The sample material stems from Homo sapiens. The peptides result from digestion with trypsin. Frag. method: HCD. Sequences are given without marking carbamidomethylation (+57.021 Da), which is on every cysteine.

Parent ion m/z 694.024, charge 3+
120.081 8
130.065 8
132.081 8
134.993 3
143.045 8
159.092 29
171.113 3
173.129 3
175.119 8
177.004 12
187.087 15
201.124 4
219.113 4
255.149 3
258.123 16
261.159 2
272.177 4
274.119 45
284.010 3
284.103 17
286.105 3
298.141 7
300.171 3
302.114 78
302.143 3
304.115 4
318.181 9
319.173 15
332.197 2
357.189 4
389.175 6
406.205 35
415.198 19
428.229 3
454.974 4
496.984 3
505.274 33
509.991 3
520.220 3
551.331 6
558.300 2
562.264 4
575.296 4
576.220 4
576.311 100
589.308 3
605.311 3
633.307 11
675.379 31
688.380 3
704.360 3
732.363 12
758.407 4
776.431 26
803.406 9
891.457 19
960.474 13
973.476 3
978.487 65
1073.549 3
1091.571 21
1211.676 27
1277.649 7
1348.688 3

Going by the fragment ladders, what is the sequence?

The precursor ion at m/z 694.024 carries charge 3+, so its neutral mass is 2079.050 Da.

y series from the C-terminal end, starting value H2O + H+ (19.018):
y1 175.119: +156.101 = R
y3 319.173: +144.054 = a gap that fits G + S (order open)
y4 406.205: +87.032 = S
y5 505.274: +99.069 = V
y6 576.311: +71.037 = A
y7 675.379: +99.068 = V
y8 776.431: +101.052 = T
y9 891.457: +115.026 = D
y10 978.487: +87.030 = S
y11 1091.571: +113.084 = L/I
y12 1277.649: +186.078 = W
y13 1348.688: +71.039 = A
From: last y ion; to: whole peptide (MH+); difference: 731.37 = an unassigned stretch

b ladder as read from the N-terminus, with a proton (1.007) as the base:
b2 302.114: +301.107 = a gap that fits D + W (order open)
b3 415.198: +113.084 = L/I
b4 562.264: +147.066 = F
b5 633.307: +71.043 = A
b7 803.406: +170.099 = a gap that fits A + V, or G + L/I (order open)

Across the two ladders, b 633.307 to the complement of y 1348.688: 99.07 = V

That gives <301.107>LFAVAWLSDTVAVS<144.054>R; these steps do not settle the rest. Read L as L or I.

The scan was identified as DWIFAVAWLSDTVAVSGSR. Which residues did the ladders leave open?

301.107 = DW (calculated 301.106)
144.054 = GS (calculated 144.053)
Calculated mass 2079.043 Da; observed 2079.050 Da.

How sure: high
Fragment matches: y6+ at 576.31, b2+ at 302.11, y10+ at 978.49, a2+ at 274.12, y4+ at 406.21, y5+ at 505.27, y7+ at 675.38, imm(W) at 159.09, y8+ at 776.43, y11+ at 1091.57, b3+ at 415.20, y9+ at 891.46, b2-H2O+ at 284.10, AW internal at 258.12, y3+ at 319.17, y10-H2O+ at 960.47, b5+ at 633.31, b7+ at 803.41, FAV internal at 318.18, y1+ at 175.12, imm(F) at 120.08, y12+ at 1277.65, y4-NH3+ at 389.18, FA internal at 219.11, SDT internal at 304.12, WI-CO internal at 272.18, LS internal at 201.12, b4+ at 562.26, SDT-H2O internal at 286.11, y13+ at 1348.69, LS-CO internal at 173.13, AV internal at 171.11, WI internal at 300.17, AVAW internal at 428.23, y3-NH3+ at 302.14, a5+ at 605.31, y6-H2O+ at 558.30, IF internal at 261.16, IFA internal at 332.20